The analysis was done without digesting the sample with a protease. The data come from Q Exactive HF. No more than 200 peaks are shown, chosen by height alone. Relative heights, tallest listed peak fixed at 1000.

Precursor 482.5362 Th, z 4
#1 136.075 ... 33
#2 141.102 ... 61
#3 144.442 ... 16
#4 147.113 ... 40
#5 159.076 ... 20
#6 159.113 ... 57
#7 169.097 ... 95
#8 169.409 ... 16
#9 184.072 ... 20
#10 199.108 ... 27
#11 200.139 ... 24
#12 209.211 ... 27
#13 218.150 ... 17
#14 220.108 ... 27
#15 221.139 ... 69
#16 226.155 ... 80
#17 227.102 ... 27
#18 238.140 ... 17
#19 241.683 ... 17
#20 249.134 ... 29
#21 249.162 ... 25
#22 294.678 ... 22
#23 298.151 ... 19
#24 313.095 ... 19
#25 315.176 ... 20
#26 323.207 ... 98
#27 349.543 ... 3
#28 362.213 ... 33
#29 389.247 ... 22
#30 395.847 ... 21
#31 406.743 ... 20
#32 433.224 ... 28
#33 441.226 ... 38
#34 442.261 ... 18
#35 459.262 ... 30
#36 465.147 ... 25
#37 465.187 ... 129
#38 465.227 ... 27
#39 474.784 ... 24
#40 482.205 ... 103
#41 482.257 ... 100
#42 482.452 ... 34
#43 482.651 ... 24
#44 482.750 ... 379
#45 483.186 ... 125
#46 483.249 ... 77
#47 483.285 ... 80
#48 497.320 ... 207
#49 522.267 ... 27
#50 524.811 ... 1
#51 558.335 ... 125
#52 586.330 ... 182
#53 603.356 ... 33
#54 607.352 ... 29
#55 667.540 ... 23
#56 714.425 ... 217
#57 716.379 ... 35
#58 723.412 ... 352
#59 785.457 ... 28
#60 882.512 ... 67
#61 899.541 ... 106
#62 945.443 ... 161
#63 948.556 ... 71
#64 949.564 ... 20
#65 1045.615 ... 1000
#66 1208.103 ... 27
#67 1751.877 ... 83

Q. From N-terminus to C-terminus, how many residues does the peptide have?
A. 18 amino acid residues.

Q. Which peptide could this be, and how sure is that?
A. SARLSAKPAPPKPEPRPK [very high, 98%]

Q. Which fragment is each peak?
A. int PA-CO at 141.102; y1 at 147.113; b2 at 159.076; int PA at 169.097; int PE-CO at 199.108; int AK at 200.139; y2-H2O at 226.155; int PE at 227.102; y4^2+ at 249.162; b3-NH3 at 298.151; b3 at 315.176; int PPK at 323.207; y6^2+ at 362.213; y8^2+ at 474.784; y4 at 497.320; a6 at 558.335; b6 at 586.330; y11^2+ at 607.352; b7 at 714.425; y6 at 723.412; b9 at 882.512; y8 at 948.556; y8 iso1 at 949.564; y9 at 1045.615

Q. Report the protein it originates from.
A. High mobility group nucleosome-binding domain-containing protein 4 (HMGN4, O00479), residues 25 to 42.

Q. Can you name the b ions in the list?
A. b2, b3, b6, b7 and b9.

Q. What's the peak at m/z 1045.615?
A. What appears at m/z 1045.615 is y9, namely the last 9 residues (PPKPEPRPK), charge 1+.